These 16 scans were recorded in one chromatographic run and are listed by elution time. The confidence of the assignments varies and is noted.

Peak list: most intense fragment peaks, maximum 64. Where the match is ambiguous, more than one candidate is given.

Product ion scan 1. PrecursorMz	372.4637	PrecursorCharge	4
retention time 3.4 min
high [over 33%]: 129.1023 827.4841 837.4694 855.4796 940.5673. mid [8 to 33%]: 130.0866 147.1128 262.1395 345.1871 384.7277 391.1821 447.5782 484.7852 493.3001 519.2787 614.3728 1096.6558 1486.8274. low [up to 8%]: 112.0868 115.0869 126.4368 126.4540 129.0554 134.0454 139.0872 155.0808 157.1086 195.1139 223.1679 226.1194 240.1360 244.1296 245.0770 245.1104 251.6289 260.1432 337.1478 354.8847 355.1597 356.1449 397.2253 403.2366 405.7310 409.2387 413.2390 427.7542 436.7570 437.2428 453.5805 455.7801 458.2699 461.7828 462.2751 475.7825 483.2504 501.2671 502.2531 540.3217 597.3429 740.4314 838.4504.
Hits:
  RTSLRPGSIKEDK (99%)
Modified residues: none
Protein: Meiotic recombination protein DMC1 (SMACR_09033, A0A8S8ZZS4)
Peak annotations: 129.1023 y1-H2O; 855.4796 b8; 827.4841 a8; 837.4694 b8-H2O; 262.1395 y2; 147.1128 y1; 130.0866 y1-NH3; 391.1821 y3; 484.7852 b9++; 1486.8274 precursor; 519.2787 y4; 1096.6558 b10; 614.3728 b5; 384.7277 b7++; 345.1871 b3; 447.5782 b12+++; 251.6289 y4-NH3++; 458.2699 b4; 597.3429 b5-NH3; 245.0770 ED internal; 244.1296 y2-H2O; 502.2531 y4-NH3; 475.7825 b9-H2O++; 501.2671 y4-H2O; 409.2387 b11+++; 838.4504 b8-NH3; 112.0868 R-NH3 immonium; 540.3217 b10-NH3++; 260.1432 y4++; 155.0808 PG internal; 245.1104 y2-NH3

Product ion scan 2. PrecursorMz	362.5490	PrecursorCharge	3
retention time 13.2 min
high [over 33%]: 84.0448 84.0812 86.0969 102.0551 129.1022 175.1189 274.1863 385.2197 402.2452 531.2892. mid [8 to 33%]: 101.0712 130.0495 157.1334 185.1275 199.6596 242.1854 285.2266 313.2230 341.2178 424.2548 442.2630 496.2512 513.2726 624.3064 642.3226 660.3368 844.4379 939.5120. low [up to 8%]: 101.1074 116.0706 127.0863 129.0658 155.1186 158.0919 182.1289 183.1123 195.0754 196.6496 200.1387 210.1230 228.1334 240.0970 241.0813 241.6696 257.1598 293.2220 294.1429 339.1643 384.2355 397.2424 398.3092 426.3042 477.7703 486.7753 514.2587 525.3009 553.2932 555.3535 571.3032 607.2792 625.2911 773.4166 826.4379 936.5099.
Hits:
  LKALEEQVR (99%)
Modified residues: none
Protein: Actin cytoskeleton-regulatory complex protein PAN1 (SMACR_05347, A0A8S8ZSI4)
Peak annotations: 86.0969 L/I immonium; 175.1189 y1; 402.2452 y3; 274.1863 y2; 84.0448 E-H2O immonium; 84.0812 K-NH3 immonium; 531.2892 y4; 385.2197 y3-NH3; 102.0551 E immonium; 513.2726 y4-H2O; 642.3226 y5-H2O; 157.1334 AL-CO internal; 313.2230 b3; 660.3368 y5; 185.1275 AL internal; 101.0712 Q immonium; 285.2266 a3; 844.4379 y7; 442.2630 KALE internal; 242.1854 b2; 514.2587 y4-NH3; 158.0919 y1-NH3; 200.1387 KA internal; 826.4379 y7-H2O; 228.1334 QV internal; 257.1598 y2-NH3; 101.1074 K immonium; 477.7703 y8-H2O++; 555.3535 b5; 486.7753 y8++; 773.4166 y6; 426.3042 b4; 398.3092 a4; 384.2355 y3-H2O

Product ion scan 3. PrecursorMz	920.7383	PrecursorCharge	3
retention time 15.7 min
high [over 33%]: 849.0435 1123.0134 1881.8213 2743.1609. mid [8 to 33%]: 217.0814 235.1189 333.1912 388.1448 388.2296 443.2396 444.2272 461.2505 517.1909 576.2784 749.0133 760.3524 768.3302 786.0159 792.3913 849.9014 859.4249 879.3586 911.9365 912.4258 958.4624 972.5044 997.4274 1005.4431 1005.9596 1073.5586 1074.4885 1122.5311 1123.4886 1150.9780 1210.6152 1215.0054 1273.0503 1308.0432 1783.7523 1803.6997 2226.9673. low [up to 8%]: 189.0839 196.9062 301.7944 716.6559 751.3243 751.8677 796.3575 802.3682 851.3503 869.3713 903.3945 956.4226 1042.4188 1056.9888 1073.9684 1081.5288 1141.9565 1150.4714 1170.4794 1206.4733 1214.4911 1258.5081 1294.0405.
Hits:
  SEGNEPHQYQSSNQTDRPEDQWK (99%)
Modified residues: none
Protein: CENP-V/GFA domain-containing protein (SMACR_07608, A0A8S8ZZB8)
Peak annotations: 1881.8213 y15; 958.4624 y7; 2226.9673 y18-NH3; 517.1909 b5; 461.2505 y3; 333.1912 y2; 217.0814 b2; 879.3586 b8; 444.2272 y3-NH3; 576.2784 y4; 1005.4431 y16++; 443.2396 y3-H2O; 388.1448 b4; 1073.9684 y17++; 1214.4911 b21++; 189.0839 a2; 1042.4188 b9; 1170.4794 b10; 1150.4714 b20++; 1141.9565 b20-NH3++; 802.3682 y6

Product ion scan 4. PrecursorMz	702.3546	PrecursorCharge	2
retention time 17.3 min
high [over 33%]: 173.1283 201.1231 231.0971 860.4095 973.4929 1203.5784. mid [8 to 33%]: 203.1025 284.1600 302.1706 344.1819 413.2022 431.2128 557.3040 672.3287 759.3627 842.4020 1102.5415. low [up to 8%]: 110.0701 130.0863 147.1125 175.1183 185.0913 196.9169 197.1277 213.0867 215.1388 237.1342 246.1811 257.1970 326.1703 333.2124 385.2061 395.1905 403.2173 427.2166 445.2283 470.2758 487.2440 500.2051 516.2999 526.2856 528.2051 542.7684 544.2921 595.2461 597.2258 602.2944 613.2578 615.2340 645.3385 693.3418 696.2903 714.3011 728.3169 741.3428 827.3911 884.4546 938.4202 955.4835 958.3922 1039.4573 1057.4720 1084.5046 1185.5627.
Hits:
  SITEITSDSHSVK (99%)
Modified residues: none
Protein: Autophagy-related protein 11 (SMACR_04225, A0A8S8ZU56)
Peak annotations: 860.4095 y8; 173.1283 a2; 973.4929 y9; 1203.5784 y11; 231.0971 TE internal; 201.1231 b2; 759.3627 y7; 413.2022 b4-H2O; 1102.5415 y10; 431.2128 b4; 557.3040 y5; 284.1600 b3-H2O; 203.1025 TE-CO internal; 302.1706 b3; 842.4020 y8-H2O; 344.1819 ITE internal; 672.3287 y6; 215.1388 IT internal; 333.2124 y3; 602.2944 y11++; 147.1125 y1; 213.0867 TE-H2O internal; 955.4835 y9-H2O; 470.2758 y4; 1185.5627 y11-H2O; 110.0701 H immonium; 516.2999 a5; 130.0863 y1-NH3; 445.2283 TEIT internal; 526.2856 b5-H2O; 326.1703 ITE-H2O internal; 542.7684 y10-H2O++; 246.1811 y2; 544.2921 b5; 693.3418 precursor-H2O++; 645.3385 b6; 403.2173 a4; 197.1277 IT-H2O internal

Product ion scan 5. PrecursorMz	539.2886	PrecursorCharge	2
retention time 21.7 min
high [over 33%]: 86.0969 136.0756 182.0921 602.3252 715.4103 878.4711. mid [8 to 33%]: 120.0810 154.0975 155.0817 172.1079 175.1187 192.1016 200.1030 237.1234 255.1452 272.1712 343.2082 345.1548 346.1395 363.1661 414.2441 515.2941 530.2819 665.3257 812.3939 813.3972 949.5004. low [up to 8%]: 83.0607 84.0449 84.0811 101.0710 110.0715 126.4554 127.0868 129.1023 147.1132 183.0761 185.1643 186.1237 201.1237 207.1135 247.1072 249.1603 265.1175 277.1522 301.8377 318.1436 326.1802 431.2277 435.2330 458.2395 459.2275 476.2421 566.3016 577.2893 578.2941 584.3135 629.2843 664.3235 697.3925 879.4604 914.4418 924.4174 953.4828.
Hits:
  QAYLSTAAPR (99%)
Modified residues: none
Protein: Syntaxin ufe1 (SMACR_01186, A0A8S8ZQM7)
Peak annotations: 602.3252 y6; 878.4711 y8; 136.0756 Y immonium; 86.0969 L/I immonium; 715.4103 y7; 182.0921 b2-H2O; 515.2941 y5; 530.2819 precursor-H2O++; 200.1030 b2; 172.1079 a2; 363.1661 b3; 414.2441 y4; 345.1548 b3-H2O; 255.1452 y2-NH3; 175.1187 y1; 346.1395 b3-NH3; 272.1712 y2; 343.2082 y3; 949.5004 y9; 101.0710 a1; 249.1603 YL-CO internal; 84.0449 Q-NH3 immonium; 183.0761 b2-NH3; 458.2395 b4-H2O; 664.3235 b6; 584.3135 y6-H2O; 431.2277 y8-NH3++; 697.3925 y7-H2O; 326.1802 y3-NH3; 459.2275 b4-NH3; 201.1237 LS internal; 277.1522 YL internal

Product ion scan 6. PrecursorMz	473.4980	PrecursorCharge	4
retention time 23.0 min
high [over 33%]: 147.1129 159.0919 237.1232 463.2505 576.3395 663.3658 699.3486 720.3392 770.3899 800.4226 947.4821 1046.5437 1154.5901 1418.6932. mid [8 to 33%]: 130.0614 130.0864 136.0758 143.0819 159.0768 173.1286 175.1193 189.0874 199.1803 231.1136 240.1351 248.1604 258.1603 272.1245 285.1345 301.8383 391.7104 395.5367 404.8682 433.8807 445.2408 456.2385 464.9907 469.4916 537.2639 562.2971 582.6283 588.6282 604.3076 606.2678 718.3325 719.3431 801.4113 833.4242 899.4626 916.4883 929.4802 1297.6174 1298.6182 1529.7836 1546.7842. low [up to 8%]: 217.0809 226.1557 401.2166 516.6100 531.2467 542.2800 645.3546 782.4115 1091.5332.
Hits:
  KSEKGEWVFHSIGGTTK (99%)
Modified residues: none
Protein: Biotin carboxylase (SMACR_09567, A0A8S8ZG96)
Peak annotations: 463.2505 y5; 663.3658 y7; 800.4226 y8; 576.3395 y6; 147.1129 y1; 947.4821 y9; 159.0919 W immonium; 1418.6932 y13; 1046.5437 y10; 130.0864 y1-NH3; 248.1604 y2; 929.4802 y9-H2O; 445.2408 y5-H2O; 189.0874 SE-CO internal; 285.1345 FH internal; 1298.6182 b11-NH3; 1546.7842 y14; 1529.7836 y14-NH3; 537.2639 b9-H2O++; 1297.6174 b11-H2O; 456.2385 b4-NH3; 391.7104 y8-H2O++; 159.0768 GT internal; 217.0809 SE internal; 782.4115 y8-H2O; 645.3546 y7-H2O; 1091.5332 b9

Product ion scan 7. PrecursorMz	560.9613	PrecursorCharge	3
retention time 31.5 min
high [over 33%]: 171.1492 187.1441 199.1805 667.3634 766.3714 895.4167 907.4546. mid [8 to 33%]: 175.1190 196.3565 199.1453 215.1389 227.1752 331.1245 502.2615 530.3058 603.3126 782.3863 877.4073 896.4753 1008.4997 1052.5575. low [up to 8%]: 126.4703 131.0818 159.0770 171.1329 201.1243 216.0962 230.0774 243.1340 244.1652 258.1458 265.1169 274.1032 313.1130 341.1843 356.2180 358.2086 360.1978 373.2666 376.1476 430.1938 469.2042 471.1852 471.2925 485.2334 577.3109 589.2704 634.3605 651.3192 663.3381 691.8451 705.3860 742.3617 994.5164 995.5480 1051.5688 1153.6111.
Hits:
  VVTGGDTGVIDHGLNAR (90%)
Modified residues: none
Protein: Amidohydrolase-related domain-containing protein (SMACR_05765, A0A8S8ZPP5)
Peak annotations: 171.1492 a2; 667.3634 y6; 782.3863 y7; 199.1453 b2; 530.3058 y5; 175.1190 y1; 331.1245 TGGD internal; 1051.5688 y10; 274.1032 GDT internal; 360.1978 y3; 258.1458 VTG internal; 230.0774 GGD internal; 216.0962 TGG internal
Probably mixed in: LLEYTPTER/2 at m/z 561.30, with 227.1752 b2; 356.2180 b3; 502.2615 y4; 603.3126 y5; 766.3714 y6; 895.4167 y7; 1008.4997 y8

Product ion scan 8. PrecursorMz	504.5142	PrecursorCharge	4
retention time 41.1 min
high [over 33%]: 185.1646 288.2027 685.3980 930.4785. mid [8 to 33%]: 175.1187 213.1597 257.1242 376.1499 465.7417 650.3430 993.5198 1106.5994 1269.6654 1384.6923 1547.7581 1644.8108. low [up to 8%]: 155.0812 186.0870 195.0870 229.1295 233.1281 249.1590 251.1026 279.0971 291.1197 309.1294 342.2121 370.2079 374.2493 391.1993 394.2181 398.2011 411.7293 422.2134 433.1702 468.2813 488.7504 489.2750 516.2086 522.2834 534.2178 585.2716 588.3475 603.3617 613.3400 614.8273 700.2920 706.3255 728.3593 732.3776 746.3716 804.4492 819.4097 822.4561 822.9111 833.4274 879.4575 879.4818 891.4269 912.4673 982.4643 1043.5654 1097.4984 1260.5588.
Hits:
  VLTGPYDYLNGHPGKDIR (99%)
Modified residues: none
Protein: Uncharacterized protein (SMACR_06570, A0A8S8ZS39)
Peak annotations: 288.2027 y2; 685.3980 y6; 185.1646 a2; 993.5198 y9; 213.1597 b2; 1106.5994 y10; 1384.6923 y12; 1547.7581 y13; 1269.6654 y11; 1644.8108 y14; 376.1499 PYD internal; 175.1187 y1; 309.1294 NGH internal; 728.3593 b7-H2O; 251.1026 YD-CO internal; 433.1702 GPYD internal; 746.3716 b7; 879.4818 y8; 468.2813 b5; 891.4269 b8-H2O; 588.3475 y5; 398.2011 PGKD internal; 422.2134 LNGH internal; 155.0812 GP internal; 488.7504 y9-NH3++; 195.0870 GH internal; 411.7293 y7++; 279.0971 YD internal; 822.9111 y14++; 804.4492 y7-H2O; 613.3400 b6-H2O; 822.4561 y7; 391.1993 YLN internal
Probably mixed in: LVAGQIPTGWDAKR/3 at m/z 504.61, with 374.2493 y3; 489.2750 y4; 732.3776 y6; 833.4274 y7; 930.4785 y8; 1043.5654 y9

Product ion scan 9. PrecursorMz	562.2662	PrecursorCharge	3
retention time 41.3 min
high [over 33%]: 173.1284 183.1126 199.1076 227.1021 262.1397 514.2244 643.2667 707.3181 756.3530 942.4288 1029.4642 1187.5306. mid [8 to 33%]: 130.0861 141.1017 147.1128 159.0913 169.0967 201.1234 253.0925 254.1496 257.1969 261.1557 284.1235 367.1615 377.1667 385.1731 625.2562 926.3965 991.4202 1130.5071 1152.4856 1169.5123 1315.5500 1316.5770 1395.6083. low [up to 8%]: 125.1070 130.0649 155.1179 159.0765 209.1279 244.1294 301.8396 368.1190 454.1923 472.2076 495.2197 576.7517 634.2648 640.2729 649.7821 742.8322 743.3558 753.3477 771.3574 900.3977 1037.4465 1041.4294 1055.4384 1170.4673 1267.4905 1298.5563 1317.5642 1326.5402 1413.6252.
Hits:
  LSAPEGTSWLEHDDK (99%)
Modified residues: none
Protein: Heterokaryon incompatibility domain-containing protein (SMACR_08522, A0A8S8ZHQ2)
Peak annotations: 1187.5306 y10; 183.1126 b2-H2O; 514.2244 y4; 707.3181 y12++; 227.1021 PE internal; 756.3530 y6; 1029.4642 y8; 643.2667 y5; 199.1076 PE-CO internal; 262.1397 y2; 173.1284 a2; 942.4288 y7; 201.1234 b2; 254.1496 b3-H2O; 1316.5770 y11; 1395.6083 y12-H2O; 284.1235 PEG internal; 377.1667 y3; 1130.5071 y9; 159.0913 W immonium; 147.1128 y1; 625.2562 y5-H2O; 141.1017 AP-CO internal; 385.1731 SAPE internal; 169.0967 AP internal; 1169.5123 y10-H2O; 253.0925 HD internal; 130.0861 y1-NH3; 649.7821 y11-H2O++; 742.8322 y13++; 1298.5563 y11-H2O; 368.1190 HDD internal; 159.0765 SA internal; 495.2197 LEHD internal; 743.3558 b8; 1413.6252 y12; 244.1294 y2-H2O

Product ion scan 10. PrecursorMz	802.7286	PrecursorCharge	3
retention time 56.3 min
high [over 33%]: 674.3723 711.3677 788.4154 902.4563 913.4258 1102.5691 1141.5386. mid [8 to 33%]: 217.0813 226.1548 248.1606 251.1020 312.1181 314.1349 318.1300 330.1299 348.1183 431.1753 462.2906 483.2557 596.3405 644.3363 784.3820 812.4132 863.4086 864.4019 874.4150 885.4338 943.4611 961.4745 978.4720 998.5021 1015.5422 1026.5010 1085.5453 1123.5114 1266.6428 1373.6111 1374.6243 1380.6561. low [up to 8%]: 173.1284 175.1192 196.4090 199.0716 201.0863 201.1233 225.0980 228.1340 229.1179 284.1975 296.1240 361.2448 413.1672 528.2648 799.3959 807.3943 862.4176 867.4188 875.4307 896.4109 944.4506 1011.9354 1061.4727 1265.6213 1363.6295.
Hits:
  [Acetyl]-ASETPKQEIDYSLNNPDTLTK (99%)
Modified residues: acetylation on the N-terminus
Protein: Curved DNA-binding protein (SMACR_01860, A0A8S8ZYR5)
Peak annotations: 1141.5386 b10; 674.3723 y6; 902.4563 y8; 913.4258 b8; 711.3677 PKQEID internal; 788.4154 y7; 1102.5691 y10; 1015.5422 y9; 462.2906 y4; 248.1606 y2; 596.3405 PKQEI internal; 312.1181 b3-H2O; 784.3820 b7; 1085.5453 y10-NH3; 1026.5010 b9; 1123.5114 b10-H2O; 1380.6561 y12; 885.4338 y8-NH3; 330.1299 b3; 1374.6243 b12-NH3; 226.1548 PK internal; 251.1020 YS internal; 431.1753 b4; 217.0813 SE internal; 1373.6111 b12-H2O; 483.2557 PKQE internal; 318.1300 SET internal; 998.5021 y9-NH3; 314.1349 PDT internal; 201.0863 b2; 199.0716 SE-H2O internal; 1265.6213 y11; 296.1240 PDT-H2O internal; 173.1284 SL-CO internal; 361.2448 y3; 528.2648 PDTLT internal; 1363.6295 y12-NH3; 896.4109 b8-NH3; 201.1233 SL internal; 229.1179 ID internal; 413.1672 b4-H2O; 867.4188 y15-NH3++; 228.1340 LN internal

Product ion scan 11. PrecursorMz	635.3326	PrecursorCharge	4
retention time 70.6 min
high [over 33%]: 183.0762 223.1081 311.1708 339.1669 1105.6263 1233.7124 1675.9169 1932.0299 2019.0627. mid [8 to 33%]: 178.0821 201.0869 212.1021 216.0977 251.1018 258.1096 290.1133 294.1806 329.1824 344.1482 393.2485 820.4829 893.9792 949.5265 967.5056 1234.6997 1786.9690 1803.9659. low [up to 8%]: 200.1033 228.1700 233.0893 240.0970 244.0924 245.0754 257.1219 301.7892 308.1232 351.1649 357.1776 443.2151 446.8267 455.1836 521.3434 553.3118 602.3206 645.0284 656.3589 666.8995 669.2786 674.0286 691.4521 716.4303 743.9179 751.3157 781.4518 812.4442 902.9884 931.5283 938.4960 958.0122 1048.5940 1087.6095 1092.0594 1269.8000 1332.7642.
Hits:
  EAGVYSGAQDEVVKGVEEGLKVFK (99%)
Modified residues: none
Protein: Catalase (SMACR_06468, A0A8S8ZN54)
Peak annotations: 2019.0627 y19; 1675.9169 y15; 1105.6263 y10; 1932.0299 y18; 183.0762 b2-H2O; 339.1669 b4-H2O; 1233.7124 y11; 223.1081 YS-CO internal; 949.5265 y8; 258.1096 b3; 329.1824 a4; 251.1018 YS internal; 294.1806 y2; 201.0869 b2; 820.4829 y7; 393.2485 y3; 893.9792 y16-NH3++; 1803.9659 y16; 216.0977 SGA internal; 1786.9690 y16-NH3; 290.1133 YSG-H2O internal; 691.4521 y6; 1087.6095 y10-H2O; 521.3434 y4; 200.1033 AQ internal; 244.0924 QD internal; 1332.7642 y12; 1048.5940 y9; 245.0754 DE internal; 357.1776 b4; 716.4303 y13++; 958.0122 y18-NH3++; 233.0893 YS-H2O internal; 931.5283 y8-H2O; 308.1232 YSG internal; 666.8995 y12++; 240.0970 b3-H2O; 257.1219 GAQ internal; 553.3118 y10++; 443.2151 DEVV internal; 228.1700 VK internal

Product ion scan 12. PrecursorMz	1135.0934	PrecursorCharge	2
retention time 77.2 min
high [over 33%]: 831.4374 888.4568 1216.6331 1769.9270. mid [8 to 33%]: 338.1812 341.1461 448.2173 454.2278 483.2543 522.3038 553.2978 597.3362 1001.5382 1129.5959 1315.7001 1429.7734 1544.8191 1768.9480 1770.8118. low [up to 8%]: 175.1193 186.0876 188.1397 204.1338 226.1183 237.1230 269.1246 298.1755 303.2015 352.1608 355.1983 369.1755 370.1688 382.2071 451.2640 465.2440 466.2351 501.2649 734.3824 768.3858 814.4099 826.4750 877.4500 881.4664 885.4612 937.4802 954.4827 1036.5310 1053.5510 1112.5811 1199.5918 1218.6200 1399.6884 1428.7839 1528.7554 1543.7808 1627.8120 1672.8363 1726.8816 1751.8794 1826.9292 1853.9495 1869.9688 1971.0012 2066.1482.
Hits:
  LGQTTPQDLVSQLGPPDAIYR (99%)
Modified residues: none
Protein: Uncharacterized protein (SMACR_00206, A0A8S9A4A3)
Peak annotations: 888.4568 y8; 1216.6331 y11; 831.4374 y7; 1768.9480 y16; 1001.5382 y9; 1315.7001 y12; 522.3038 y4; 1129.5959 y10; 553.2978 PQDLV internal; 483.2543 b5-H2O; 454.2278 PQDL internal; 341.1461 PQD internal; 338.1812 y2; 1869.9688 y17; 1428.7839 y13; 175.1193 y1; 734.3824 y6; 501.2649 b5; 226.1183 PQ internal; 954.4827 b9; 1971.0012 y18; 1751.8794 y16-NH3; 186.0876 GQ internal; 451.2640 y3; 814.4099 y7-NH3; 1053.5510 b10; 1199.5918 y11-NH3; 382.2071 b4-H2O; 1036.5310 b10-NH3; 1112.5811 y10-NH3

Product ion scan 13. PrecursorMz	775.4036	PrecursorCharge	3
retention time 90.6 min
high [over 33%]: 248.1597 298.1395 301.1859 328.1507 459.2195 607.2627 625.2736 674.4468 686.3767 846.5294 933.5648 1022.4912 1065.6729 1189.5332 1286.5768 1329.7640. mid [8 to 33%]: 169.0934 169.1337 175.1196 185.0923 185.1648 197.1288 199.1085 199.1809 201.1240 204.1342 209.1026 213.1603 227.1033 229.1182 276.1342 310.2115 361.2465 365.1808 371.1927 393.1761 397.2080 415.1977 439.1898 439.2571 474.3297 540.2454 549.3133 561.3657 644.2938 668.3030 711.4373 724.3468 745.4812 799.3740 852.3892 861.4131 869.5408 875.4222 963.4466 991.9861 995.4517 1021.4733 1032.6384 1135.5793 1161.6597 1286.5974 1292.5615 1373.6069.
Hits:
  SAAYFQPETPAEVSTALSIITK (99%)
Modified residues: none
Protein: FAD-binding PCMH-type domain-containing protein (SMACR_08600, A0A8S8ZRG8)
Peak annotations: 933.5648 y9; 846.5294 y8; 328.1507 PET internal; 1329.7640 y13; 674.4468 y6; 298.1395 PAE internal; 248.1597 y2; 745.4812 y7; 1032.6384 y10; 561.3657 y5; 668.3030 b6; 361.2465 y3; 393.1761 b4; 1161.6597 y11; 1292.5615 b12; 540.2454 b5; 474.3297 y4; 995.4517 b9; 365.1808 a4; 397.2080 PAEV internal

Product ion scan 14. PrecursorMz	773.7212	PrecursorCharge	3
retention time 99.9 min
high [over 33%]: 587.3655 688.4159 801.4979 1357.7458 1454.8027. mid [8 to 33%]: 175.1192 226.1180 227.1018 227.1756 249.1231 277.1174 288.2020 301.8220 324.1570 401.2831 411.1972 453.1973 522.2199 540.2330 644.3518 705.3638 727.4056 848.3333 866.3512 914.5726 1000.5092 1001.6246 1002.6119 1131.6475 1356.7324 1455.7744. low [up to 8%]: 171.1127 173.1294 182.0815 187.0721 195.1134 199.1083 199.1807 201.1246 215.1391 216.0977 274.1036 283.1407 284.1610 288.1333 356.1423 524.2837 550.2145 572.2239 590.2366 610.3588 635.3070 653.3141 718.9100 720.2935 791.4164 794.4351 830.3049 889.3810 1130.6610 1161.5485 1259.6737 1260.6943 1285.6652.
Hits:
  FESGESQTPPEESLITWLIR (99%)
Modified residues: none
Protein: Cytochrome P450 (SMACR_06992, A0A8S8ZG74)
Peak annotations: 688.4159 y5; 801.4979 y6; 587.3655 y4; 522.2199 a5; 453.1973 PPEE internal; 866.3512 b8; 175.1192 y1; 288.2020 y2; 249.1231 a2; 277.1174 b2; 1001.6246 y8; 401.2831 y3; 1356.7324 y11; 227.1018 PE internal; 848.3333 b8-H2O; 324.1570 PPE internal; 914.5726 y7; 727.4056 y12++; 540.2330 PPEES internal; 227.1756 LI internal; 1130.6610 y9; 195.1134 PP internal; 274.1036 ESG internal; 199.1807 LI-CO internal; 356.1423 PEE internal; 550.2145 b5; 199.1083 TP internal; 215.1391 IT internal; 216.0977 SQ internal; 653.3141 PPEESL internal; 173.1294 SL-CO internal; 288.1333 TW internal; 201.1246 SL internal; 187.0721 GE internal; 171.1127 TP-CO internal

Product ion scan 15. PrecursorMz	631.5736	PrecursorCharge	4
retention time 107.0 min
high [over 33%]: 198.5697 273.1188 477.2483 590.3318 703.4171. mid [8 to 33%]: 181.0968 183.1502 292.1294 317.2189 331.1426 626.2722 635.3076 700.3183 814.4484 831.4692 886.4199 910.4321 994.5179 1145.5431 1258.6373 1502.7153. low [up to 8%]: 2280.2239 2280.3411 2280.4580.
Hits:
  SGQPLTDAHFQSFIYQILC[Carbamidomethyl]GLK (90%)
Modified residues: carbamidomethylation on C19
Protein: Mitogen-activated protein kinase (mak1, A0A8S8ZXR9)
Peak annotations: 703.4171 y6; 590.3318 y5; 477.2483 y4; 273.1188 b3; 831.4692 y7; 292.1294 YQ internal; 317.2189 y3; 700.3183 b13-NH3++; 814.4484 y7-NH3; 331.1426 LC[Carbamidomethyl]G internal

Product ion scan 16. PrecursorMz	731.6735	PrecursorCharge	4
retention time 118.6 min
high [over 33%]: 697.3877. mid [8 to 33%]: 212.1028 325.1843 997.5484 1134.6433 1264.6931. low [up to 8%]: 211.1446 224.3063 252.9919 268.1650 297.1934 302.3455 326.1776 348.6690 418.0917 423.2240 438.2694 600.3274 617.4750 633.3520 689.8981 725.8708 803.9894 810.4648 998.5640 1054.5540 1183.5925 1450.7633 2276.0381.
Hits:
  DAPIYYHPLLPGLLILPNIIPPEVQK (60%)
  something unlisted (40%)
Peak annotations: 697.3877 y6; 212.1028 PN internal; 1134.6433 y10; 325.1843 LPN internal; 600.3274 y5; 1183.5925 b10; 810.4648 y7; 1450.7633 b13; 268.1650 LPG internal; 438.2694 ILPN internal; 211.1446 PI internal; 725.8708 b13++

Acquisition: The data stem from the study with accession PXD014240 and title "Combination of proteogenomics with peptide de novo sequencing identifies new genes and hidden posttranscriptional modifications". Biological source: Sordaria macrospora. Sample details: strain: R19027 (wild type); genotype: wild type; genome: PRJNA391581; material: mycelium; time: 7 days; medium: BMM liquid medium; method: trypsin digestion, pH 8. Protease used: trypsin.